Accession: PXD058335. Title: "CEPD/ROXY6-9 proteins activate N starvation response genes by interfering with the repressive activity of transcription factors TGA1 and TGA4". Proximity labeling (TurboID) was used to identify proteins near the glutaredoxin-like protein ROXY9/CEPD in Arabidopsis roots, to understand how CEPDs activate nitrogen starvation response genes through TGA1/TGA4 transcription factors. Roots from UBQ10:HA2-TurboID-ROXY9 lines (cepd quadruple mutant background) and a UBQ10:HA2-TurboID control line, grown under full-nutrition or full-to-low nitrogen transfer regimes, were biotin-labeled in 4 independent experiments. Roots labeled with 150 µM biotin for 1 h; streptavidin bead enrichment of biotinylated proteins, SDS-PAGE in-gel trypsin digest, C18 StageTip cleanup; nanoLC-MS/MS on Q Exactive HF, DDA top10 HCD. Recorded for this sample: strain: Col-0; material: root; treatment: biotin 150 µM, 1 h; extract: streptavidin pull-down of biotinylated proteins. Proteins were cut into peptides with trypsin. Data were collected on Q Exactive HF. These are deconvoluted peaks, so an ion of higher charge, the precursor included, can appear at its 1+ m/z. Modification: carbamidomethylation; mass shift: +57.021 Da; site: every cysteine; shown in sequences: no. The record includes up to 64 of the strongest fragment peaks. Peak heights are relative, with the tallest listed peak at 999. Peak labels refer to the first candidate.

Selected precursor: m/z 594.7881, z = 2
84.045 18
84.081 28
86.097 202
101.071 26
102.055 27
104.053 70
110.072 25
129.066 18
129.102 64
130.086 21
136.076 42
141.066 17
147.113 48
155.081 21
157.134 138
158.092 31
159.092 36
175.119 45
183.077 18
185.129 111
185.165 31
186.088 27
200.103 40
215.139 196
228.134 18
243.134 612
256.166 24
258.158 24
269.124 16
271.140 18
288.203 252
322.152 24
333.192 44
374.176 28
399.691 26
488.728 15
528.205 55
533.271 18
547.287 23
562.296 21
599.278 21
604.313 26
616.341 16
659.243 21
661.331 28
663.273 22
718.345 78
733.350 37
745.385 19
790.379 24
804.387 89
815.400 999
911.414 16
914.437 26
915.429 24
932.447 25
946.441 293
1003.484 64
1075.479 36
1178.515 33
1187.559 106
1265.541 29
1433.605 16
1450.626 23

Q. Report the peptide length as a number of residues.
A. 11 residues.

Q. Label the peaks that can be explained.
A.
84.045 imm E-H2O
86.097 imm L/I
102.055 imm E
104.053 imm M
155.081 internal PG
158.092 y1-NH3+
175.119 y1+
215.139 a2+
243.134 b2+
269.124 internal PGN
288.203 y2+
374.176 b3+
399.691 y8-NH3++
528.205 internal PGNSGD
547.287 y5+
661.331 y6+
718.345 y7+
815.400 y8+
946.441 y9+
1075.479 y10+

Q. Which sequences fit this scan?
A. IEMPGNSGDIR
How sure: 99%

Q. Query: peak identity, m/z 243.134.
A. Peak m/z 243.134 -> b2+: the first 2 residues (IE), charge 1+.

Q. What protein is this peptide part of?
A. Chromatin structure-remodeling complex protein SYD (SYD, F4IHS2), residues 219 to 229; the same sequence is also encoded elsewhere (other genes: 4).

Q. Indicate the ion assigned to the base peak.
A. That peak, m/z 815.400, is y8+: the last 8 residues (PGNSGDIR), charge 1+.